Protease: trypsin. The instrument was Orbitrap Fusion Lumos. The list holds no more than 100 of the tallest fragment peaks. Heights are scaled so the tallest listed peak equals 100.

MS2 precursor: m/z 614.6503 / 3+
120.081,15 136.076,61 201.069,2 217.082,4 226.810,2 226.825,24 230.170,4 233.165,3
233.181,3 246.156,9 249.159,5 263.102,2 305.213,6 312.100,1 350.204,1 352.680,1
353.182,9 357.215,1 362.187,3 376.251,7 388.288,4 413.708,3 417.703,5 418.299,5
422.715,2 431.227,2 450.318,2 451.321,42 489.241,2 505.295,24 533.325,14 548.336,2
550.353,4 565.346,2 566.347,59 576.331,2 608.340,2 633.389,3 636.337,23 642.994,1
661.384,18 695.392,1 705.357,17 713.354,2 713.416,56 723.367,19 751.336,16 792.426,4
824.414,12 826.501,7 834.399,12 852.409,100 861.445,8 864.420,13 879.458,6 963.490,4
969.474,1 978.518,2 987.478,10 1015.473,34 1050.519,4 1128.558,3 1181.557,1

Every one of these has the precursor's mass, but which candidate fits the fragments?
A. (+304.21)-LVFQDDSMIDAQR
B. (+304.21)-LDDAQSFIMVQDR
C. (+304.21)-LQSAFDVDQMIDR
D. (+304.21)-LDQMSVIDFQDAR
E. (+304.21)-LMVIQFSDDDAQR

Candidate D.

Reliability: very high, 99%
Annotation: 120.081 is immonium F; 246.156 is y2+; 305.213 is tag ion; 418.299 is b1+; 489.241 is y4+; 533.325 is b2+; 633.389 is a3+; 661.384 is b3+; 751.336 is y6+; 792.426 is b4+; 861.445 is b5-H2O+; 864.420 is y7+; 879.458 is b5+; 963.490 is y8+; 978.518 is b6+; 1050.519 is y9+; 1181.557 is y10+
Probably mixed in: (+304.21)-AEMSEYLFDK(+304.21), 3+, precursor 614.33. Ions: 451.321 is y1+; 505.295 is b2+; 566.347 is y2+; 636.337 is b3+; 713.416 is y3+; 723.367 is b4+; 826.501 is y4+; 852.409 is b5+; 1015.473 is b6+; 1128.558 is b7+